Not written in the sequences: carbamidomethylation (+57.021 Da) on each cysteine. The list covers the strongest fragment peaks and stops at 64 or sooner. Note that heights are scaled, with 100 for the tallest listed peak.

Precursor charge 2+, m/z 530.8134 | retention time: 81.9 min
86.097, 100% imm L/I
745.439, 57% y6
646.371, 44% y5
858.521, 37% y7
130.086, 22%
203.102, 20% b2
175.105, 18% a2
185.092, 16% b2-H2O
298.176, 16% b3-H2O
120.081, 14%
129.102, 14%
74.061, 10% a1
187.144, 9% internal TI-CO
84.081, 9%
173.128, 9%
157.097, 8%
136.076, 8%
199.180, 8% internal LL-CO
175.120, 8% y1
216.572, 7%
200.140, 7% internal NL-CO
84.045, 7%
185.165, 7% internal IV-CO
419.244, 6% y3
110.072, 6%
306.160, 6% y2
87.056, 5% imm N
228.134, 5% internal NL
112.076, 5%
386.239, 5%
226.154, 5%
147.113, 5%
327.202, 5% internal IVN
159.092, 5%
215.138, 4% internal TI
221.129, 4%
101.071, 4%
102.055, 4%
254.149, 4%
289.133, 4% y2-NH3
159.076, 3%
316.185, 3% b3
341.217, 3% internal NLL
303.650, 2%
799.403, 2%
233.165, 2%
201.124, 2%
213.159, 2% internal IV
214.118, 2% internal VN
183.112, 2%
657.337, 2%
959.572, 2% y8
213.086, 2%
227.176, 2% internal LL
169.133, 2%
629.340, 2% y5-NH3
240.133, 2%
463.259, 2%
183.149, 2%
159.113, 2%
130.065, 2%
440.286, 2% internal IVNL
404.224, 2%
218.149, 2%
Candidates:
1. TTIVNLLMR: almost certain, 99%
Modifications: none | Formula: C46H85N13O13S | Monoisotopic mass: 1059.6111 Da | Intensity explained: 70% | Bond coverage: 7 of 8 | From protein: ABC transporter ATP-binding protein (IGS65_003580, A0AAX1K4F0) | Observed mass: 1059.612 Da | Stretches of unproven order: N5-L6

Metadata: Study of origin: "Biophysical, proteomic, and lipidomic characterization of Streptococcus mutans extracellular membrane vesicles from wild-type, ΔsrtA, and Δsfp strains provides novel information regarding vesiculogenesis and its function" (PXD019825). This one is from Streptococcus mutans serotype C. The sample: material: cytoplasmic membrane; medium: Terleckyj defined medium; genotype: srtA deletion. Protease: trypsin. Acquired on Q Exactive HF.